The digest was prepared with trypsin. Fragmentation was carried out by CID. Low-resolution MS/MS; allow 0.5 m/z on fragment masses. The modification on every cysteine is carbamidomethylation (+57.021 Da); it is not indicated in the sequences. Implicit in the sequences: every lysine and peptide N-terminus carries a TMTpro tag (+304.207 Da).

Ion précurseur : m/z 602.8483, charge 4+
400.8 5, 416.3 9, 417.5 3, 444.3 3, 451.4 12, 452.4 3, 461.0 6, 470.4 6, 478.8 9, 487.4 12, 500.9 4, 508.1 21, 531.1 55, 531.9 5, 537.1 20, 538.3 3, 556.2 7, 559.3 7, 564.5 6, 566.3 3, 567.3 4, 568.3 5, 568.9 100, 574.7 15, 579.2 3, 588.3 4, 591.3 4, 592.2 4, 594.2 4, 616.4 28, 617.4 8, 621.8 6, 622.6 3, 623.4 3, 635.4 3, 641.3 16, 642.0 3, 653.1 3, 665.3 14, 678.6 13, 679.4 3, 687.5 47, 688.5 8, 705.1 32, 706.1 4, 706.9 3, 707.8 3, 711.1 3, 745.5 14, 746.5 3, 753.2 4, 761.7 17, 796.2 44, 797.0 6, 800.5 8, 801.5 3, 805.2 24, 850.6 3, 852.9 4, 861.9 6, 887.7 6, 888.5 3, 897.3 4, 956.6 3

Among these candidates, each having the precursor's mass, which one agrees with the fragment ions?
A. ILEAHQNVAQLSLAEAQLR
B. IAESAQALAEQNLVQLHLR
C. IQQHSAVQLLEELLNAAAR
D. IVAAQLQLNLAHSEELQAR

Option A.

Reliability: 99%
Interpreted peaks: 687.5 [y6] | 796.2 [b12-H2O²⁺] | 705.1 [b10²⁺] | 616.4 [y5] | 805.2 [b12²⁺] | 761.7 [b11²⁺] | 487.4 [y4] | 416.3 [y3] | 617.4 [y5 isotope] | 688.5 [y6 isotope] | 800.5 [y7] | 500.9 [y9²⁺] | 850.6 [b5-H2O] | 801.5 [y7 isotope] | 417.5 [y3 isotope]